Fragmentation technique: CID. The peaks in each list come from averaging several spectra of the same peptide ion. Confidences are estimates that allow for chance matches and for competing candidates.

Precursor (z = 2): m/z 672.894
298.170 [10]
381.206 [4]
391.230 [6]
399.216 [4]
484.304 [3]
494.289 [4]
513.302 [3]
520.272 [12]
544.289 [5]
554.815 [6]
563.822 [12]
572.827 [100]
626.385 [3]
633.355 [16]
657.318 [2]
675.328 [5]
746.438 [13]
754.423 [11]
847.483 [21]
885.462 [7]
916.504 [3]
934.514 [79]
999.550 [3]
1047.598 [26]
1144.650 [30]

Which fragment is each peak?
{"391.230": "y3", "520.272": "y4", "633.355": "y5", "746.438": "y6", "847.483": "y7", "934.514": "y8", "1047.598": "y9", "1144.650": "y10", "572.827": "y10 2+", "298.170": "b3", "916.504": "y8-H2O", "563.822": "y10-H2O 2+", "399.216": "internal PLST"}

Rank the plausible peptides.
SLPLSTLIEMLK
Conf.: confident

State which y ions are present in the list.
y3, y4, y5, y6, y7, y8, y9 and y10.

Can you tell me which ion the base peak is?
The m/z 572.827 peak is y10 2+, meaning the last 10 residues (PLSTLIEMLK), charge 2+.

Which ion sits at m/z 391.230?
That peak, m/z 391.230, is y3: the last 3 residues (MLK), charge 1+.